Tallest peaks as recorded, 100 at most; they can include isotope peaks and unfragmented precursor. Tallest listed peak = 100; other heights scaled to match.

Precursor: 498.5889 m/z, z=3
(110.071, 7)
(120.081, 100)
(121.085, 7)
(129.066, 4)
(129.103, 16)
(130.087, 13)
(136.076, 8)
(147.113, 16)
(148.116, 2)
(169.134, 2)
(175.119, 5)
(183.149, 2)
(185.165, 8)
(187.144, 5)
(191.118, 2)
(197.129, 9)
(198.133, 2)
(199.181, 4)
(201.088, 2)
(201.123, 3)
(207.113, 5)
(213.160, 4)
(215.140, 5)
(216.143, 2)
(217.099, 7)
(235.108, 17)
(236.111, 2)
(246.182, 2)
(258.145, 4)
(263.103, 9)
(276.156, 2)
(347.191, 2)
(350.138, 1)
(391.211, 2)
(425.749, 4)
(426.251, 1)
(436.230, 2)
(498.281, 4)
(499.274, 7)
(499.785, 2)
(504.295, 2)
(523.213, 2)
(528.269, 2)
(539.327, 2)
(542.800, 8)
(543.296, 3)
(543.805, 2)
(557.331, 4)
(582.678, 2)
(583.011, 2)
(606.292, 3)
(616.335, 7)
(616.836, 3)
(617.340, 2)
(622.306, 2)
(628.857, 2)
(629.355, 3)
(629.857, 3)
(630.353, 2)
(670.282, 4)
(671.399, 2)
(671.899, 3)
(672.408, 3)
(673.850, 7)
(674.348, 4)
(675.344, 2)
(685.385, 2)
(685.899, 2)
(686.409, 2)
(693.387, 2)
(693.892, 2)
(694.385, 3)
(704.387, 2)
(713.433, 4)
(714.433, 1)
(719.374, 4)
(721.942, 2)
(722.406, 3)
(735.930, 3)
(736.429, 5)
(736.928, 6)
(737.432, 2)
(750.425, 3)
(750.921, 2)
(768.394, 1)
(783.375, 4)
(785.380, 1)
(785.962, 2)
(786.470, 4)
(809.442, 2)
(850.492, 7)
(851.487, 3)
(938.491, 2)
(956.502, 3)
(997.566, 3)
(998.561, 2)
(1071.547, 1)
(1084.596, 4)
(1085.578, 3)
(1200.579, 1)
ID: FDFSFHRPLAEK
Match probability: 0.99
Not ruled out: none found
Mods: none | Elemental formula: C71H100N18O18 | Precursor mass error: -1.0 ppm | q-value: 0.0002 | From protein: Probable alanine--tRNA ligase, chloroplastic (CFC21_102026, A0A9R1M4U5) | Residues: 684-695 | Organism: Triticum aestivum | Neutral mass: 1492.745 Da | Order not fixed by the main ion series: P8-L9
Fragment assignments: [(147.113, "y(1)"), (276.156, "y(2)"), (347.191, "y(3)"), (557.331, "y(5)"), (713.433, "y(6)"), (850.492, "y(7)"), (425.749, "y(7)(2+)"), (997.566, "y(8)"), (1084.596, "y(9)"), (542.800, "y(9)(2+)"), (616.335, "y(10)(2+)"), (673.850, "y(11)(2+)"), (263.103, "b(2)"), (129.103, "y(1)-H2O"), (130.087, "y(1)-NH3"), (258.145, "y(2)-H2O"), (235.108, "a(2)"), (201.088, "internal-AE"), (350.138, "internal-DFS"), (528.269, "internal-SFHR"), (110.071, "imm. H"), (120.081, "imm. F"), (121.085, "imm. F iso1"), (148.116, "y(1) iso1"), (236.111, "a(2) iso1"), (426.251, "y(7)(2+) iso1"), (616.836, "y(10)(2+) iso1"), (617.340, "y(10)(2+) iso2"), (674.348, "y(11)(2+) iso1"), (714.433, "y(6) iso1"), (998.561, "y(8) iso1")]

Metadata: Taxon: Triticum aestivum. Recorded for this sample: material: protoplasts; genotype: transient expression of TaSGT1-GFP; treatment: bait TaSGT1-GFP; time: 16 h after transfection; extract: immunoprecipitation eluate. Proteolytic enzyme: trypsin. The technique used to fragment the peptides was HCD.